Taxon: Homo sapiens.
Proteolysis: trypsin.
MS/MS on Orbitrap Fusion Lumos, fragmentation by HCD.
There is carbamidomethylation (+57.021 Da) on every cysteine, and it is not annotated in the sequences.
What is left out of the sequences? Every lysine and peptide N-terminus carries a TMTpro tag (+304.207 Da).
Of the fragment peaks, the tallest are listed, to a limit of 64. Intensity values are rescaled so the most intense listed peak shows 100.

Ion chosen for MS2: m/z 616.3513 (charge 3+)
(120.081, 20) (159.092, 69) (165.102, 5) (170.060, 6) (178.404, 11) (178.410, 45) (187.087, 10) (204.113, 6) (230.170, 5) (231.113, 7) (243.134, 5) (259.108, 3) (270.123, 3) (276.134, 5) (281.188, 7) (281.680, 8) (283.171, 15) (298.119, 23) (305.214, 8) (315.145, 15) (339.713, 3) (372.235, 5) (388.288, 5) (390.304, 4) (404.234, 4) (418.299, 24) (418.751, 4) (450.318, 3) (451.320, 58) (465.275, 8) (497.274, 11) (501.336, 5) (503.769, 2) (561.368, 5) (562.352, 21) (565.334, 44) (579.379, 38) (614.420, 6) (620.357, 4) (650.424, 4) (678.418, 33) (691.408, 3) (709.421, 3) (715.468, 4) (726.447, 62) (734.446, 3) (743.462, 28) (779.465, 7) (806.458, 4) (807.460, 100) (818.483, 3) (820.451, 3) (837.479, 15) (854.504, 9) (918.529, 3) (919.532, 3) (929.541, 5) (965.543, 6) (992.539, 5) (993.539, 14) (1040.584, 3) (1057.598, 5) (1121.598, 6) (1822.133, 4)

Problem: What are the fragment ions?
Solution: 807.460 is b4; 159.092 is W immonium; 726.447 is y3; 451.320 is y1; 565.334 is b2; 579.379 is y2; 678.418 is b3; 743.462 is b4-CH4SO; 418.299 is b1; 562.352 is y2-NH3; 120.081 is F immonium; 837.479 is y4-NH3; 315.145 is WQ internal; 993.539 is b5; 854.504 is y4; 281.680 is y2-NH3(2+); 305.214 is whole tag; 779.465 is a4; 965.543 is a5; 1121.598 is b6; 614.420 is b3-CH4SO; 561.368 is y2-H2O; 1057.598 is b6-CH4SO; 243.134 is LE internal; 501.336 is b2-CH4SO; 276.134 is QF internal; 929.541 is b5-CH4SO; 650.424 is a3; 390.304 is a1; 1040.584 is y5; 709.421 is y3-NH3

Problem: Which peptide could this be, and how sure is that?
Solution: LM[Oxidation]LEWQFQK (99%)

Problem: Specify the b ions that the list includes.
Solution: b1, b2, b3, b4, b5 and b6.